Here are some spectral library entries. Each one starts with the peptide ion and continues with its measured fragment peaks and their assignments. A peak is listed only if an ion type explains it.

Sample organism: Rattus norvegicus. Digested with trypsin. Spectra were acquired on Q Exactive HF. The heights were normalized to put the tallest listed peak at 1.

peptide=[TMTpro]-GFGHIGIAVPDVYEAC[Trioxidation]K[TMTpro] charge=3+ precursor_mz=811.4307
* 110.071	0.223 [imm(H)]
* 120.081	0.058 [imm(F)]
* 136.076	0.063 [imm(Y)]
* 213.087	0.097 [int. PD]
* 305.214	0.099 [intact tag]
* 312.156	0.086 [int. VPD]
* 451.320	1.000 [y1]
* 566.326	0.201 [b3]
* 584.303	0.038 [y2-H2O]
* 602.314	0.226 [y2]
* 673.351	0.070 [y3]
* 675.299	0.041 [int. PDVYEA]
* 675.390	0.257 [a4]
* 703.384	0.794 [b4]
* 784.384	0.044 [y4-H2O]
* 788.474	0.069 [a5]
* 816.469	0.260 [b5]
* 873.489	0.888 [b6]
* 958.579	0.321 [a7]
* 965.456	0.052 [y5]
* 986.574	0.458 [b7]
* 1029.614	0.069 [a8]
* 1057.611	0.678 [b8]
* 1128.687	0.072 [a9]
* 1156.680	0.189 [b9]
* 1276.604	0.076 [y8]
* 1368.759	0.050 [b11]
Posterior probability: 90%

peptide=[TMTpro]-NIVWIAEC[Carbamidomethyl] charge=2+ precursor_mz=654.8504
* 157.133	0.023 [int. IA-CO]
* 159.091	0.344 [imm(W)]
* 173.092	0.042 [int. AE-CO]
* 179.048	0.560 [y1]
* 185.128	0.034 [int. IA]
* 201.087	0.053 [int. AE]
* 272.176	0.064 [int. WI-CO]
* 286.154	0.012 [int. VW]
* 290.080	0.305 [y2-H2O]
* 300.171	0.030 [int. WI]
* 305.214	0.029 [intact tag]
* 308.091	0.054 [y2]
* 361.117	0.015 [y3-H2O]
* 371.208	0.016 [int. WIA]
* 379.128	0.038 [y3]
* 391.262	0.013 [a1]
* 419.257	0.208 [b1]
* 504.346	0.103 [a2]
* 532.341	0.454 [b2]
* 603.414	0.071 [a3]
* 631.409	1.000 [b3]
* 789.493	0.150 [a4]
* 817.488	0.741 [b4]
* 902.577	0.023 [a5]
* 930.572	0.103 [b5]
* 1001.610	0.043 [b6]
Posterior probability: 99%